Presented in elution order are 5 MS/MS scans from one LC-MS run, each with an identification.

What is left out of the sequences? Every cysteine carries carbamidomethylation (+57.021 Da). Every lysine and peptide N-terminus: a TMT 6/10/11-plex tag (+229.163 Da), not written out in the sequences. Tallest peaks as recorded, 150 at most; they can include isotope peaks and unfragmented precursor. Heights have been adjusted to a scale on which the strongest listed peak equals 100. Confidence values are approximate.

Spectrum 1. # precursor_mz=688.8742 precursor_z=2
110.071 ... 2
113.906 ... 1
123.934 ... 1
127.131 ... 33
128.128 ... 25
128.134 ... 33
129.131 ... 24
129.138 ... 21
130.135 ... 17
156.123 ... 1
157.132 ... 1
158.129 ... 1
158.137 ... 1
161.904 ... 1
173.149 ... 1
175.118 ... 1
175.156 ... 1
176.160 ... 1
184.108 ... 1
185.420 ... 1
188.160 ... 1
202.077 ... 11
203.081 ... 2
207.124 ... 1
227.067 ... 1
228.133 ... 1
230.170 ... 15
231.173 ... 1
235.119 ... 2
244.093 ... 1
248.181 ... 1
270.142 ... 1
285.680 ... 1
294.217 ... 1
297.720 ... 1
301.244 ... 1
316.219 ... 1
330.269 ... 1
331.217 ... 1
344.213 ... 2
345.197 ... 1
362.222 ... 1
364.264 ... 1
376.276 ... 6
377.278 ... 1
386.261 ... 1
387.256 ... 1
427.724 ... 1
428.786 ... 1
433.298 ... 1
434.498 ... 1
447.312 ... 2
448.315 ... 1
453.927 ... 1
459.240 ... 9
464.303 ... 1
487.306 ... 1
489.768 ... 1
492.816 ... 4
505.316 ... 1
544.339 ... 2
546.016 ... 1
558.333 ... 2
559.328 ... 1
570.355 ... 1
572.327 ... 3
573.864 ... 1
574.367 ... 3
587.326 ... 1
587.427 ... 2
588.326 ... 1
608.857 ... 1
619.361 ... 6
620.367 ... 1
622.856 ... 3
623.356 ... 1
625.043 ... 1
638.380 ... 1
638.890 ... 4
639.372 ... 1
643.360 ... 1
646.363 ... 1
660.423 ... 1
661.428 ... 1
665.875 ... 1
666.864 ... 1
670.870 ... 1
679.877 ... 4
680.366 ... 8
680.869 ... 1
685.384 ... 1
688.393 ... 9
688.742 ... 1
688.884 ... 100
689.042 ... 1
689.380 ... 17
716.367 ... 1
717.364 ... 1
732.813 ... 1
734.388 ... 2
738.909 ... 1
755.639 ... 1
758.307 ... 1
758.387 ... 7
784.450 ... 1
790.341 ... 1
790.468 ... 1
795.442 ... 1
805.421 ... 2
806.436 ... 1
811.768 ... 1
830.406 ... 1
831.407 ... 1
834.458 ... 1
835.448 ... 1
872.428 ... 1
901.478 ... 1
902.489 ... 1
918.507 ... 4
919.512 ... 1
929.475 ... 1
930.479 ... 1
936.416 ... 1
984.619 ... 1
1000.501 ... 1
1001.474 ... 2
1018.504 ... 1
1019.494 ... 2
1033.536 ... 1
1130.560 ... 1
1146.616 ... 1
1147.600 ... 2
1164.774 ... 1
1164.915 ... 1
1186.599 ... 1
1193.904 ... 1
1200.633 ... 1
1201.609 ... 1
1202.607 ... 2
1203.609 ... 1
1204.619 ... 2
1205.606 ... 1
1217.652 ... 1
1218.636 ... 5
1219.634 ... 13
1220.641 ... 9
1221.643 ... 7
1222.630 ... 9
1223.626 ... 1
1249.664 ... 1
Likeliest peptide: NDLADNEK (very high, 99%)
What each peak is:
  128.13 tag reporter
  127.13 tag reporter
  128.13 tag reporter
  129.13 tag reporter
  129.14 tag reporter
  130.14 tag reporter
  230.17 tag ion
  459.24 b2
  680.37 precursor-NH3 2+
  758.39 b5
  376.28 y1
  619.36 y3
  918.51 y6
  572.33 b3
  805.42 y5
  734.39 y4
  1001.47 b7
  344.21 b1
  643.36 b4
  680.87 precursor-NH3 2+ M+1
  1033.54 y7
  872.43 b6
  505.32 y2
  377.28 y1 M+1
  316.22 a1
  231.17 tag ion M+1
  901.48 y6-NH3
  919.51 y6 M+1
  487.31 y2-H2O
  620.37 y3 M+1

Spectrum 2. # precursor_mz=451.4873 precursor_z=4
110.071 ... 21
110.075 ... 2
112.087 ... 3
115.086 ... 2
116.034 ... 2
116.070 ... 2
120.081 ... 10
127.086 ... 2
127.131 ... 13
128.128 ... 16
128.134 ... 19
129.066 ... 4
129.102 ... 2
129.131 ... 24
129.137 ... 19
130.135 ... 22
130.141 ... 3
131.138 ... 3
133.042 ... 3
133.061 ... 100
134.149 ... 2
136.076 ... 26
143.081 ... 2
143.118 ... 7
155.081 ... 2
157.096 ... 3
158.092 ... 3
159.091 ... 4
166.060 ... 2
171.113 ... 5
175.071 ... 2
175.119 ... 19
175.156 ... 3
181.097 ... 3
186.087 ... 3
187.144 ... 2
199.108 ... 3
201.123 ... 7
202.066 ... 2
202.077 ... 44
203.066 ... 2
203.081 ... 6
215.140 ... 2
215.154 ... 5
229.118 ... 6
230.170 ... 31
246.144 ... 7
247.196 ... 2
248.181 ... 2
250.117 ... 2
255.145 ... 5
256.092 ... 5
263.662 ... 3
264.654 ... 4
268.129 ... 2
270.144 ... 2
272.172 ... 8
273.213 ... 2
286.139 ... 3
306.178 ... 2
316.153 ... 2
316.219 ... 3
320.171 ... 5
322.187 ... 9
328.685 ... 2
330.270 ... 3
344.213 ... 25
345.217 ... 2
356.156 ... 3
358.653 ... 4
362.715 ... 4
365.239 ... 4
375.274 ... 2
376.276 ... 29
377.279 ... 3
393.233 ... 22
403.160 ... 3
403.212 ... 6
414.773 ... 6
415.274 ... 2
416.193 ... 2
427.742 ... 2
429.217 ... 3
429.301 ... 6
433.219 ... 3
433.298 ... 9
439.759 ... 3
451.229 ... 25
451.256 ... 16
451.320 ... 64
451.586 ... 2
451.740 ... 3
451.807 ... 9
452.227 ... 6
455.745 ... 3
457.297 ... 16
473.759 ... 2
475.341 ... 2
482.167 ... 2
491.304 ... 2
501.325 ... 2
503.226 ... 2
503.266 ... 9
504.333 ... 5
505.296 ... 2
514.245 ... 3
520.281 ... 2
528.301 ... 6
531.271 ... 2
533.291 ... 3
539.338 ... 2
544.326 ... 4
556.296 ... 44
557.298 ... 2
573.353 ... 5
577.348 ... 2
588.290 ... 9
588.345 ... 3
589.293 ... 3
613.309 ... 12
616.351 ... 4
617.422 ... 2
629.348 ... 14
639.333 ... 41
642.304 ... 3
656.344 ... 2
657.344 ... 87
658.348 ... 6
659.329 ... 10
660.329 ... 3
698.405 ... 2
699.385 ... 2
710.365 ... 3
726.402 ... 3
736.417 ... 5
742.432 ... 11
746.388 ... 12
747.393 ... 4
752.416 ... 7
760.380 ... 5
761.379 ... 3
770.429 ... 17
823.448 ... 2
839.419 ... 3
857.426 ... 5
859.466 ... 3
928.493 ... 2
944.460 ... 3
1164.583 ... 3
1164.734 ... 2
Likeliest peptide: NISSDISPTAGQMPR (very high, 99%)
What each peak is:
  230.17 tag ion
  344.21 b1
  129.13 tag reporter
  130.14 tag reporter
  129.14 tag reporter
  175.12 y1
  128.13 tag reporter
  457.30 b2
  128.13 tag reporter
  127.13 tag reporter
  746.39 b5
  659.33 y6
  588.29 y5
  272.17 y2
  403.21 y3
  429.30 a2
  760.38 y7
  857.43 y8
  255.15 y2-NH3
  544.33 b3
  747.39 b5 M+1
  944.46 y9
  761.38 y7 M+1
  158.09 y1-NH3
  316.22 a1
  859.47 b6
  660.33 y6 M+1
  589.29 y5 M+1
  642.30 y6-NH3
  131.14 tag reporter
  130.14 tag reporter
  839.42 y8-H2O
  429.22 y8 2+
  514.25 y4-NH3
  286.14 y5-NH3 2+
  112.09 imm(R-NH3)
  531.27 y4
  345.22 b1 M+1
  928.49 b7-H2O

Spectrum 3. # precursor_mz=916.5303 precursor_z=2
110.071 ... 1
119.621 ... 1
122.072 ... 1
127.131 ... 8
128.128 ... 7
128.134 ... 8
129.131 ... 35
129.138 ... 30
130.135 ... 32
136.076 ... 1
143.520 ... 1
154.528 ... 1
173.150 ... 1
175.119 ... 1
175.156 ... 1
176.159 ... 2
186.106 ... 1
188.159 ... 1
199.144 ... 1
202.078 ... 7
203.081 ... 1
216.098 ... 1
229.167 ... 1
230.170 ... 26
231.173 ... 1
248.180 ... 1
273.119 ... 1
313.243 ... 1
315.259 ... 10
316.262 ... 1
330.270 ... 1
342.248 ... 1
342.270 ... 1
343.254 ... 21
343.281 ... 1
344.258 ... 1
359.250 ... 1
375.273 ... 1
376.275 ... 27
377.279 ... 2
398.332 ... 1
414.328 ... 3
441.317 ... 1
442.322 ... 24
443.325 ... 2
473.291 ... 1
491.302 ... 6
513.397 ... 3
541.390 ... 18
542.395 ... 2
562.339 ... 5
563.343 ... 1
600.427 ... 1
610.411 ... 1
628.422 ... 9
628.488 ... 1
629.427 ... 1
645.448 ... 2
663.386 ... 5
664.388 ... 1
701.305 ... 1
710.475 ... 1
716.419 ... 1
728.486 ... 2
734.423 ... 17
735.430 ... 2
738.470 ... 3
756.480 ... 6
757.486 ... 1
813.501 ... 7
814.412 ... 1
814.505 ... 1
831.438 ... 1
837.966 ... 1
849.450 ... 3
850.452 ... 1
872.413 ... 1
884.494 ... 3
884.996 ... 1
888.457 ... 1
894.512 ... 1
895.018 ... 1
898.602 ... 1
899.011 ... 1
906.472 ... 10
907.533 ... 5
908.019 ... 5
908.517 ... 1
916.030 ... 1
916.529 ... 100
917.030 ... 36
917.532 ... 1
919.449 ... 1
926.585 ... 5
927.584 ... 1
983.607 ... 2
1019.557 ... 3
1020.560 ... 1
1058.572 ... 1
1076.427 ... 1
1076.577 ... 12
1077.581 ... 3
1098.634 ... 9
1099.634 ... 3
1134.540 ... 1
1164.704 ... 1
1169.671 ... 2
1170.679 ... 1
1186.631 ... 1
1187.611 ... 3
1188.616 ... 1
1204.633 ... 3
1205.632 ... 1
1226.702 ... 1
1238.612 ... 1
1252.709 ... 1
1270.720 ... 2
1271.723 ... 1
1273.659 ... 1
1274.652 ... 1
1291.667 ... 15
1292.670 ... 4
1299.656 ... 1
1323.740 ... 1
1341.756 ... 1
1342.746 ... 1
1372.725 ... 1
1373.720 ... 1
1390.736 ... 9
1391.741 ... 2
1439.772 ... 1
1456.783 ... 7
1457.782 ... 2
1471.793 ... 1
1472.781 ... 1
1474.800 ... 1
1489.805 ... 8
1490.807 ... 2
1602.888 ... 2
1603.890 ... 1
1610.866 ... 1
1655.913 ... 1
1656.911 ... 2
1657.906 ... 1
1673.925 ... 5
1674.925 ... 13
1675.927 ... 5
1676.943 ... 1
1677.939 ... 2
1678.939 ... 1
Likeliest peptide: IVVSQGLGDATADK (very high, 99%)
What each peak is:
  916.53 precursor 2+
  917.03 precursor 2+ M+1
  129.13 tag reporter
  130.14 tag reporter
  129.14 tag reporter
  376.28 y1
  230.17 tag ion
  442.32 b2
  343.25 b1
  541.39 b3
  734.42 y5
  1291.67 y11
  1076.58 y9
  906.47 y7
  315.26 a1
  1098.63 b9
  628.42 b4
  1390.74 y12
  127.13 tag reporter
  128.13 tag reporter
  1489.81 y13
  128.13 tag reporter
  1456.78 b13
  813.50 b6
  756.48 b5
  491.30 y2
  926.59 b7
  908.02 precursor-NH3 2+
  562.34 y3
  663.39 y4
  1292.67 y11 M+1
  1019.56 y8
  1204.63 y10
  849.45 y6
  414.33 a2
  1187.61 y10-NH3
  738.47 b5-H2O
  1099.63 b9 M+1
  1077.58 y9 M+1
  513.40 a3
  1391.74 y12 M+1
  1490.81 y13 M+1
  1169.67 b10
  1457.78 b13 M+1
  1270.72 b11
  728.49 a5
  735.43 y5 M+1
  443.33 b2 M+1
  983.61 b8
  542.40 b3 M+1
  377.28 y1 M+1
  344.26 b1 M+1
  917.53 precursor 2+ M+2
  610.41 b4-H2O
  1341.76 b12
  757.49 b5 M+1
  927.58 b7 M+1
  814.51 b6 M+1
  908.52 precursor-NH3 2+ M+1
  1273.66 y11-H2O
  629.43 b4 M+1
  1186.63 y10-H2O
  831.44 y6-H2O
  231.17 tag ion M+1
  1372.73 y12-H2O
  600.43 a4
  1188.62 y10-NH3 M+1
  1020.56 y8 M+1
  888.46 y7-H2O
  473.29 y2-H2O
  216.10 internal SQ
  563.34 y3 M+1
  273.12 internal SQG
  1252.71 b11-H2O
  1471.79 y13-H2O
  1274.65 y11-H2O M+1
  1205.63 y10 M+1
  1058.57 y9-H2O
  359.25 y1-NH3
  1323.74 b12-H2O
  1373.72 y12-H2O M+1
  316.26 a1 M+1
  1271.72 b11 M+1
  1170.68 b10 M+1
  199.14 internal VV
  664.39 y4 M+1
  850.45 y6 M+1
  716.42 y5-H2O

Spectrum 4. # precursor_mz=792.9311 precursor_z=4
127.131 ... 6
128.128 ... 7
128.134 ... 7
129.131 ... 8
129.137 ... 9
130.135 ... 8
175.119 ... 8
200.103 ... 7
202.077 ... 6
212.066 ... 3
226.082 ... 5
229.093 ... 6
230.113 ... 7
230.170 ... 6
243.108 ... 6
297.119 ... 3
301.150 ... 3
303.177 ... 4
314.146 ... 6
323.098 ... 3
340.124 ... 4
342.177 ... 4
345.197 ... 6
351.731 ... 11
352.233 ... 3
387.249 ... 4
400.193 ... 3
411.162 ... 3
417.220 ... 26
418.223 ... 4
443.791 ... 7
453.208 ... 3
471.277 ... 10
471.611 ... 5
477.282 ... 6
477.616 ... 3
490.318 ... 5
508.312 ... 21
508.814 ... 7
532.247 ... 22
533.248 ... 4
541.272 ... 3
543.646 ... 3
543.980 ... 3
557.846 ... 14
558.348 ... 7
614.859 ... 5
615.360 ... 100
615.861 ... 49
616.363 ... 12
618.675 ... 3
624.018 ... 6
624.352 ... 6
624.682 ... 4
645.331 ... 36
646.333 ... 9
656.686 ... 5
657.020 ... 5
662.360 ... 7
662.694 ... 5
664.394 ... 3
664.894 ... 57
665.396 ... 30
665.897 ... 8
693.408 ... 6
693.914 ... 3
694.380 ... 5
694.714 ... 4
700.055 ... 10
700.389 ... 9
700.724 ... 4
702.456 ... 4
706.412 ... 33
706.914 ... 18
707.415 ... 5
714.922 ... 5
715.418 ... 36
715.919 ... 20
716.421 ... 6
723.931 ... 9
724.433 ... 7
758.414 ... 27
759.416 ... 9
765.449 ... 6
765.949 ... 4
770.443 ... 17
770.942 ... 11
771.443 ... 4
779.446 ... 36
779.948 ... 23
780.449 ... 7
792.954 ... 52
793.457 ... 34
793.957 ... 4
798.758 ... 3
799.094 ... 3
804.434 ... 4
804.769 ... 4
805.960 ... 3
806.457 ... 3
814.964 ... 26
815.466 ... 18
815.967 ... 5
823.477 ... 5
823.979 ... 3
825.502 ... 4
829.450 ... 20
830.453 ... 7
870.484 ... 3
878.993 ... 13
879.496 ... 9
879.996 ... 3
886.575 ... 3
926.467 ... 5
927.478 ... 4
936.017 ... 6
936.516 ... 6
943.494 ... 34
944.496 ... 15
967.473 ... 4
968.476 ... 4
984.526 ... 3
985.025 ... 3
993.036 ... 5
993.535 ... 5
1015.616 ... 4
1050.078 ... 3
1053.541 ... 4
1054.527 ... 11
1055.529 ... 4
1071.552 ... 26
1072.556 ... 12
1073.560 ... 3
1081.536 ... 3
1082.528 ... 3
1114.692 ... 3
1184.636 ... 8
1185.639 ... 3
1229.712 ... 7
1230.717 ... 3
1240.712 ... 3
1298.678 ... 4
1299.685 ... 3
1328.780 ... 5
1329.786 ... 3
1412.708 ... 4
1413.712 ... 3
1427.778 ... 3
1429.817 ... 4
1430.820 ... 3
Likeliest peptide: KDAIEVDVTQAQNNLQNAIIDNQR (very high, 99%)
What each peak is:
  615.36 b7 2+
  664.89 b8 2+
  615.86 b7 2+ M+1
  779.45 b10 2+
  645.33 y5
  715.42 b9 2+
  943.49 y8
  706.41 b9-H2O 2+
  665.40 b8 2+ M+1
  758.41 y6
  814.96 b11 2+
  1071.55 y9
  417.22 y3
  779.95 b10 2+ M+1
  532.25 y4
  508.31 b5 2+
  829.45 y7
  715.92 b9 2+ M+1
  815.47 b11 2+ M+1
  706.91 b9-H2O 2+ M+1
  770.44 b10-H2O 2+
  944.50 y8 M+1
  557.85 b6 2+
  878.99 b12 2+
  1072.56 y9 M+1
  616.36 b7 2+ M+2
  770.94 b10-H2O 2+ M+1
  351.73 b2 2+
  1054.53 y9-NH3
  129.14 tag reporter
  646.33 y5 M+1
  759.42 y6 M+1
  879.50 b12 2+ M+1
  130.14 tag reporter
  175.12 y1
  129.13 tag reporter
  665.90 b8 2+ M+2
  1184.64 y10
  128.13 tag reporter
  558.35 b6 2+ M+1
  1229.71 b7
  230.11 internal TQ
  443.79 b4 2+
  830.45 y7 M+1
  200.10 internal QA
  128.13 tag reporter
  780.45 b10 2+ M+2
  508.81 b5 2+ M+1
  243.11 internal QN
  230.17 tag ion
  716.42 b9 2+ M+2
  127.13 tag reporter
  229.09 internal NN
  936.02 b13 2+
  936.52 b13 2+ M+1
  314.15 internal AQN
  815.97 b11 2+ M+2
  926.47 y8-NH3
  707.42 b9-H2O 2+ M+2
  993.54 b14 2+ M+1
  1328.78 b8
  993.04 b14 2+
  1055.53 y9-NH3 M+1
  1298.68 y11
  771.44 b10-H2O 2+ M+2
  1015.62 b5
  533.25 y4 M+1
  342.18 internal NNL
  1053.54 y9-H2O
  927.48 y8-NH3 M+1
  702.46 b2
  387.25 b3 2+
  1429.82 b9
  303.18 y2
  418.22 y3 M+1
  400.19 y3-NH3
  985.03 b14-NH3 2+ M+1
  1185.64 y10 M+1
  1230.72 b7 M+1
  1114.69 b6
  806.46 b11-NH3 2+
  1073.56 y9 M+2
  880.00 b12 2+ M+2
  805.96 b11-H2O 2+
  1329.79 b8 M+1
  886.58 b4
  984.53 b14-NH3 2+
  301.15 internal TQA
  352.23 b2 2+ M+1
  1430.82 b9 M+1
  870.48 b12-NH3 2+
  1299.69 y11 M+1

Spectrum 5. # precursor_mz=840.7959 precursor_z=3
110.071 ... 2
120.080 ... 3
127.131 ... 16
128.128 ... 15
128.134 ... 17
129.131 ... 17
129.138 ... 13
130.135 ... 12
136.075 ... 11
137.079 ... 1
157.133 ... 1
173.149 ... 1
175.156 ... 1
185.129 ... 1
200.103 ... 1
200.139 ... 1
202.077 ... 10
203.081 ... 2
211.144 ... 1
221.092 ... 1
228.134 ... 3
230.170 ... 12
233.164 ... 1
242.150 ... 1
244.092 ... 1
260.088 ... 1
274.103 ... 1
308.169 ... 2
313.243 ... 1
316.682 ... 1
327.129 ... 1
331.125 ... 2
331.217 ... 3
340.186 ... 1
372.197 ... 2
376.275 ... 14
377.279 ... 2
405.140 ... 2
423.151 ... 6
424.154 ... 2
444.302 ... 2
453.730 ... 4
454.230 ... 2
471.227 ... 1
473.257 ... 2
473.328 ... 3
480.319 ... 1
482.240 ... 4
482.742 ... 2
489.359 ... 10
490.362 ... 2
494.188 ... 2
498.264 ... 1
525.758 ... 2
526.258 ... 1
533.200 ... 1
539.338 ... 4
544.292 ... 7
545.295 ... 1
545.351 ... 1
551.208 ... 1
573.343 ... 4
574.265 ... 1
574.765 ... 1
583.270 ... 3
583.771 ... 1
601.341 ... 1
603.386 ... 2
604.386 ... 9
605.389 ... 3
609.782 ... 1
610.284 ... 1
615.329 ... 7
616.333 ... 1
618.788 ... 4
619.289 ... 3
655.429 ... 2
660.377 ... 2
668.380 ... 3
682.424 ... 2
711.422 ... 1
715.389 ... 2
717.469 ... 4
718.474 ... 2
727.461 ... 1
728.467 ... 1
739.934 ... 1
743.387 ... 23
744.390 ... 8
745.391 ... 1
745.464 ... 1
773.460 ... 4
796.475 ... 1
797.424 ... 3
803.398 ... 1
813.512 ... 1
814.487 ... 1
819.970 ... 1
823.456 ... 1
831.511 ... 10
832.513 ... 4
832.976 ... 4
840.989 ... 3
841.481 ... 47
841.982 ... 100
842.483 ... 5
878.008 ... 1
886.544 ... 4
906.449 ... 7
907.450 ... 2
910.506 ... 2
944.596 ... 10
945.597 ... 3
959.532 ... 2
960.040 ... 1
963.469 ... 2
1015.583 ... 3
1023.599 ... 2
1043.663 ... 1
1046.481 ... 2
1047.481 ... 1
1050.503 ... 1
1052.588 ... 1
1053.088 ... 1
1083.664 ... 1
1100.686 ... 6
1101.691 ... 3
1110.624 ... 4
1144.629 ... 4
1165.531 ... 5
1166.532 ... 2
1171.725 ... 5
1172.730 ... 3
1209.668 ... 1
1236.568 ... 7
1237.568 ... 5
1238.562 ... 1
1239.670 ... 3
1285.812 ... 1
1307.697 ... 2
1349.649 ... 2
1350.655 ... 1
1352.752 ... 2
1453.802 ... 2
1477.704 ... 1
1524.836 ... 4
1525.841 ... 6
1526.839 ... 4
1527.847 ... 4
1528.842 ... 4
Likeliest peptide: DGAAAQYGSDAIAGVINLDLK (very high, 99%)
What each peak is:
  743.39 b6
  128.13 tag reporter
  129.13 tag reporter
  127.13 tag reporter
  128.13 tag reporter
  376.28 y1
  129.14 tag reporter
  130.14 tag reporter
  230.17 tag ion
  136.08 imm(Y)
  489.36 y2
  831.51 y5
  944.60 y6
  604.39 y3
  744.39 b6 M+1
  544.29 b4
  615.33 b5
  1236.57 b11
  906.45 b7
  423.15 internal YGSD
  1100.69 y8
  1237.57 b11 M+1
  1171.73 y9
  1165.53 b10
  717.47 y4
  832.51 y5 M+1
  1172.73 y9 M+1
  945.60 y6 M+1
  228.13 internal IN
  1101.69 y8 M+1
  605.39 y3 M+1
  1166.53 b10 M+1
  907.45 b7 M+1
  490.36 y2 M+1
  715.39 a6
  963.47 b8
  473.26 b3
  377.28 y1 M+1
  1349.65 b12
  718.47 y4 M+1
  331.13 internal GSDA
  424.15 internal YGSD M+1
  616.33 b5 M+1
  545.30 b4 M+1
  221.09 internal YG
  157.13 internal AI-CO
  1350.66 b12 M+1
  1477.70 b14
  1043.66 y7
  137.08 imm(Y) M+1
  200.10 internal AQ
  200.14 internal IN-CO
  1083.66 y8-NH3
  185.13 internal AI
  1050.50 b9
  814.49 y5-NH3
  1238.56 b11 M+2
  745.39 b6 M+2
  260.09 internal GSD
  274.10 internal SDA
  242.15 internal IAG

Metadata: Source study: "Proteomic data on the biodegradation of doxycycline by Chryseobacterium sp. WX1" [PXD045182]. organism=Chryseobacterium sp. P567. Recorded for this sample: strain: WX1; material: cells; time: 24 h; medium: doxycycline degradation medium. The protease used was trypsin. Acquisition: HCD on Orbitrap Exploris 480.